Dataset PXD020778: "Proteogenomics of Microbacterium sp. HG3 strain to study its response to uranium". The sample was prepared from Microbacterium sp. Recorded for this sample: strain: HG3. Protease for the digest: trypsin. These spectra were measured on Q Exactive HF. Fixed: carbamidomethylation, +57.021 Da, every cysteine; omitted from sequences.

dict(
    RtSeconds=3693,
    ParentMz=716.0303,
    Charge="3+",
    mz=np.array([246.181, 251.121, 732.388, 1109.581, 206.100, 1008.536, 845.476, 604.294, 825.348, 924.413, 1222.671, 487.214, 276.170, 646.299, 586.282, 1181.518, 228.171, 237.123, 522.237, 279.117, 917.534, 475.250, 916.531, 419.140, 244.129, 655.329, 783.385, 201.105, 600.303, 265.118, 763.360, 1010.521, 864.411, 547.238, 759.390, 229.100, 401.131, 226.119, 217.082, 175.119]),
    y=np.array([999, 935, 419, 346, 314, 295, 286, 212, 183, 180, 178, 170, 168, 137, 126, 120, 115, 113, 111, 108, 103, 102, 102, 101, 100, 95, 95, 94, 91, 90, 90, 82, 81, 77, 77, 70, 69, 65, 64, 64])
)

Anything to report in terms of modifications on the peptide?
No modification to report.

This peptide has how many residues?
Peptide length = 18 residues.

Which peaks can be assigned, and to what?
246.181 → y2 +VK
475.250 → y4 +ND
604.294 → y5 +E
732.388 → y6 +K
845.476 → y7 +I
1008.536 → y8 +Y
1109.581 → y9 +T
1222.671 → y10 +L
279.117 → b2 +MF
522.237 → b4 +KD
825.348 → b7 +SSE
924.413 → b8 +V
228.171 → y2-H2O
586.282 → y5-H2O
251.121 → a2
217.082 → int(SE)
237.123 → int(TY-CO)
244.129 → int(KD)
265.118 → int(TY)
276.170 → int(FK)
419.140 → int(DSSE)
487.214 → int(KEND)

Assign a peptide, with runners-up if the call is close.
#1 MFKDSSEVLTYIKENDVK | confident

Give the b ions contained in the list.
b2, b4, b7 and b8.

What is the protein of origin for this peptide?
Type I glutamate--ammonia ligase (glnA, A0ACD4BAB0, Microbacterium maritypicum), residues 1 to 18.